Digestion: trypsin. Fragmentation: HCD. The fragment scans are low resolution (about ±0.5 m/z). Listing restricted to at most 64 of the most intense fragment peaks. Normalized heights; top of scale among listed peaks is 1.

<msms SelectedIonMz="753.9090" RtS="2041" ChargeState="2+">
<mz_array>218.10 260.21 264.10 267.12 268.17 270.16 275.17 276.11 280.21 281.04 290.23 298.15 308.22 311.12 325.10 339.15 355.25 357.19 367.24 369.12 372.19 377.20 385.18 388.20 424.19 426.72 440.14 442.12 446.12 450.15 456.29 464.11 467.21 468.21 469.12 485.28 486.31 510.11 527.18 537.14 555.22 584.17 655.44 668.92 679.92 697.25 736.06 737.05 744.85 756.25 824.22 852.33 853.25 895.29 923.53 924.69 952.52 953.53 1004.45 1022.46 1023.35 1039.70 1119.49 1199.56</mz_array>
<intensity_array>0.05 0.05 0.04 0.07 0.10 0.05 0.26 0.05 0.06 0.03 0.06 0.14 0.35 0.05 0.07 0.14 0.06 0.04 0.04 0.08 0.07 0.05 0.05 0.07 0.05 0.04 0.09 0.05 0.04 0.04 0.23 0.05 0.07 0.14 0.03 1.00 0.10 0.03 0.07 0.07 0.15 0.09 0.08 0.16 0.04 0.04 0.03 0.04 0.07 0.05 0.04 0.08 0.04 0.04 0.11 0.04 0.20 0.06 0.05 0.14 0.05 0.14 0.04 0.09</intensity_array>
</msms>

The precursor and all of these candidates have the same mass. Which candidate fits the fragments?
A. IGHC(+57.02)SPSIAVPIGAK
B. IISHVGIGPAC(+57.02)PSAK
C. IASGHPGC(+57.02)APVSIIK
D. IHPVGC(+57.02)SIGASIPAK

Option A. b and y ions matched to peaks: 20 for A, 2 for B, 3 for C and 3 for D.

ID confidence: 99%
Fragment matches:
| m/z | ion |
|---|---|
| 218.10 | y2 |
| 275.17 | y3 |
| 388.20 | y4 |
| 485.28 | y5 |
| 584.17 | y6 |
| 655.44 | y7 |
| 952.52 | y10 |
| 1039.70 | y11 |
| 1199.56 | y12 |
| 668.92 | y13^2 |
| 308.22 | b3 |
| 468.21 | b4 |
| 555.22 | b5 |
| 852.33 | b8 |
| 923.53 | b9 |
| 1022.46 | b10 |
| 1119.49 | b11 |
| 467.21 | y5-18 |
| 290.23 | b3-18 |
| 450.15 | b4-18 |
| 537.14 | b5-18 |
| 1004.45 | b10-18 |
| 280.21 | a3 |
| 440.14 | a4 |
| 527.18 | a5 |
| 744.85 | precursor-18^2 |
| 469.12 | b4 13C |
| 486.31 | y5 13C |
| 853.25 | b8 13C |
| 924.69 | b9 13C |
| 953.53 | y10 13C |
| 1023.35 | b10 13C |